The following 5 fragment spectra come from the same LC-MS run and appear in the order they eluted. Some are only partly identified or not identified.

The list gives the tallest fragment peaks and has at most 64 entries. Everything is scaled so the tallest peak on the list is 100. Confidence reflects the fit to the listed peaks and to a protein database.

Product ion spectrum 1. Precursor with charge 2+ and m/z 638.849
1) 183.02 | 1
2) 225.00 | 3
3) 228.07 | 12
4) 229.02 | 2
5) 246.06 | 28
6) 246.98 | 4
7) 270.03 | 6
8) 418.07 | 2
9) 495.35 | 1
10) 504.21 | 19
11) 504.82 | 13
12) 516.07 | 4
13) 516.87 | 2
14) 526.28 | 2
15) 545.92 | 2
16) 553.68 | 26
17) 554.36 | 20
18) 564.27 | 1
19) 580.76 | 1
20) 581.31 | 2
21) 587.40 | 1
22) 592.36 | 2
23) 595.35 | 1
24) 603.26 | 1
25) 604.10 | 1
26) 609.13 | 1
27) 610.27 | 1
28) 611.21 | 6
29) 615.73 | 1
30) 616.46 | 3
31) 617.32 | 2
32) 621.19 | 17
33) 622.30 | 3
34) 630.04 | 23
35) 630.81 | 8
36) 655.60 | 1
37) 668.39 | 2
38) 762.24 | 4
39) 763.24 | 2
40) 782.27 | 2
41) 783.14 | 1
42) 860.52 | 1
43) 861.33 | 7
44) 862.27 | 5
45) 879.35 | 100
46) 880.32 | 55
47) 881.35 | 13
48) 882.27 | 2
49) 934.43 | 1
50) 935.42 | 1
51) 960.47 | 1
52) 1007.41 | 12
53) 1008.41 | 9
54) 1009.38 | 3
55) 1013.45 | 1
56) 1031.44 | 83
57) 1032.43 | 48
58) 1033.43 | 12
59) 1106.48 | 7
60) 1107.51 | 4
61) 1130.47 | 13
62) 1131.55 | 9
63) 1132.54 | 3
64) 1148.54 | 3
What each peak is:
mz,ion
246.06,y2
879.35,y8
1007.41,y9
504.21,y9++
1106.48,y10
553.68,y10++
270.03,b3
1031.44,b10
1130.47,b11
228.07,y2-H2O
861.33,y8-H2O
630.04,p-H2O++
880.32,y8 M+1
1008.41,y9 M+1
1032.43,b10 M+1
1107.51,y10 M+1
1131.55,b11 M+1
Match: AVVKPNSYGDVK
Confidence in the match: 99%
Lower-ranked matches: none

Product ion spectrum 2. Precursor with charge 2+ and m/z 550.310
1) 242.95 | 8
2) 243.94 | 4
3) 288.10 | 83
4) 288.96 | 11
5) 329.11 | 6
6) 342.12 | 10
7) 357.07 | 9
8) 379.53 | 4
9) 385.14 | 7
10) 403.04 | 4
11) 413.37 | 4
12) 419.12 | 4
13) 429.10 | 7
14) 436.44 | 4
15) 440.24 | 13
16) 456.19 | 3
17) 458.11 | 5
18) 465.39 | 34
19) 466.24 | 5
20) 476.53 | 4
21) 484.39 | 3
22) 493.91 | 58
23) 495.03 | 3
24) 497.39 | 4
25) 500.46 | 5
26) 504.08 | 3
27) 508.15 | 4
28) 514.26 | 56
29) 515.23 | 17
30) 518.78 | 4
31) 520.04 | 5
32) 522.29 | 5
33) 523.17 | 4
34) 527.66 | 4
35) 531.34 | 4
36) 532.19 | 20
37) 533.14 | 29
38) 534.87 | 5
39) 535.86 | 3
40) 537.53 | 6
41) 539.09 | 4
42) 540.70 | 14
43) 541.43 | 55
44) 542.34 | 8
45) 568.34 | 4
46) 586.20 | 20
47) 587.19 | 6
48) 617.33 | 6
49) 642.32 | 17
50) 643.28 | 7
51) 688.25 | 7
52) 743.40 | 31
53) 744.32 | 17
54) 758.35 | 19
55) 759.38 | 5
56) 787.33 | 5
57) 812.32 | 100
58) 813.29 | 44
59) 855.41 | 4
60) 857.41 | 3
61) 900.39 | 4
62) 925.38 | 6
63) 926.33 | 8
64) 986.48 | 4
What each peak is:
mz,ion
288.10,y2
403.04,y3
532.19,y4
688.25,y5
465.39,y7++
986.48,y8
493.91,y8++
568.34,b5
812.32,b7
925.38,b8
385.14,y3-H2O
541.43,p-H2O++
813.29,b7 M+1
Match: LGQLREDLR
Confidence in the match: 75%
Lower-ranked matches: none

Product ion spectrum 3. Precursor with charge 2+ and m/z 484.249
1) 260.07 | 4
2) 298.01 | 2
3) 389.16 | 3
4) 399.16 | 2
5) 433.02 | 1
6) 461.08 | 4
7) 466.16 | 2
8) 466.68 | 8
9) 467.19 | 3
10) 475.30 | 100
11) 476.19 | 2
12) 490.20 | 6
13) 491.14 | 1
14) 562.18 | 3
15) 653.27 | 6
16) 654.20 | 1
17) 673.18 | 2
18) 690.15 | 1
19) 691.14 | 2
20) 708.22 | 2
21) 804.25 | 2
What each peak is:
mz,ion
260.07,y2
389.16,y3
490.20,y4
653.27,y5
708.22,b5
298.01,b2-NH3
461.08,b3-NH3
562.18,b4-NH3
804.25,b6-NH3
475.30,p-H2O++
491.14,y4 M+1
654.20,y5 M+1
Match: QWYTEIK
Confidence in the match: 95%
Lower-ranked matches: none

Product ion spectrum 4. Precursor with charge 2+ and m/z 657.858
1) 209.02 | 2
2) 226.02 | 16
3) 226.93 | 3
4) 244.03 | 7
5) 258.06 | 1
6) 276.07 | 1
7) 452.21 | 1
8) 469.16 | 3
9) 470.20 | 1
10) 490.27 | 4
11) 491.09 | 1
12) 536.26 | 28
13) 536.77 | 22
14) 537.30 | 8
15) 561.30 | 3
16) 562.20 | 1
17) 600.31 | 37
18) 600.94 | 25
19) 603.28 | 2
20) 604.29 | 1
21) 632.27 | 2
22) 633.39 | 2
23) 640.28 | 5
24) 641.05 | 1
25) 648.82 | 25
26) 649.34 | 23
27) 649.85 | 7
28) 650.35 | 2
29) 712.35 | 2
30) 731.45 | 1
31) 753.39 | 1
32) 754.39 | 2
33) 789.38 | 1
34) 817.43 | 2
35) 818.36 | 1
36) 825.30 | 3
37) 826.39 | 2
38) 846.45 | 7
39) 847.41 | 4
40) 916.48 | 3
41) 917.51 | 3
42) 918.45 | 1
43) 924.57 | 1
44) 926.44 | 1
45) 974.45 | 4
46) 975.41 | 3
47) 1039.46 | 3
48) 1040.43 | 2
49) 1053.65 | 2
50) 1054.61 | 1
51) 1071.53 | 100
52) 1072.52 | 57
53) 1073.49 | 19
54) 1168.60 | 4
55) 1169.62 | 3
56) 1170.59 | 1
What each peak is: no assignments
Match: not identified

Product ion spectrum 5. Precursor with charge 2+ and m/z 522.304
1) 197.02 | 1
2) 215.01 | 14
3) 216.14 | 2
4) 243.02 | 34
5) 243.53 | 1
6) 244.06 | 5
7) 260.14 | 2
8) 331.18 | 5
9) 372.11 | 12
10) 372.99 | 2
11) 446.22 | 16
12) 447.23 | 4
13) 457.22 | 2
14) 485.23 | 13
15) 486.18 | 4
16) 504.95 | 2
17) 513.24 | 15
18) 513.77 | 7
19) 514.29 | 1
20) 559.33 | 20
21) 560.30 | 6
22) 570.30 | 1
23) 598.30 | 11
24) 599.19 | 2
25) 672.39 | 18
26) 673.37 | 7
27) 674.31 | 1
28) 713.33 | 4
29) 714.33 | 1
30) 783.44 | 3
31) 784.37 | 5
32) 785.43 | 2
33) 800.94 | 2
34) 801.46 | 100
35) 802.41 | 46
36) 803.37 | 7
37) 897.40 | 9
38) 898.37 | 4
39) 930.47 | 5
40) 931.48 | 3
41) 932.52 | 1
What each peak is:
mz,ion
244.06,y2
372.11,y3
485.23,y4
243.02,y4++
598.30,y5
446.22,b4
559.33,b5
672.39,b6
897.40,b8
783.44,b7-NH3
513.24,p-H2O++
372.99,y3 M+1
447.23,b4 M+1
486.18,y4 M+1
560.30,b5 M+1
599.19,y5 M+1
673.37,b6 M+1
898.37,b8 M+1
Match: MRSALLQPK
Confidence in the match: 85%
Lower-ranked matches: none

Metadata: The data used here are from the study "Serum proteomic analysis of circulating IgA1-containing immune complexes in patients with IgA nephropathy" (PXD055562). The study asks which serum proteins travel with IgA1 in circulating immune complexes in IgA nephropathy. Serum IgA1 from patients and healthy controls was purified and separated by size exclusion chromatography into three molecular forms: immune complexes, polymeric IgA1 and monomeric IgA1. Each form was proteolytically digested and its proteome profiled by LC-MS. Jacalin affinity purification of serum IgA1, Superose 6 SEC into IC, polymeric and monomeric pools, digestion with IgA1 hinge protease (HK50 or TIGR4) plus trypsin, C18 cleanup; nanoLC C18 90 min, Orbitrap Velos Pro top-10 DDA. Sample details: organism: Homo sapiens; material: blood serum; extract: polymeric IgA1 fraction. Enzymatic digestion was performed using trypsin. The instrument used was LTQ Orbitrap Velos. Fragments were measured at unit resolution, so match them within 0.5 m/z.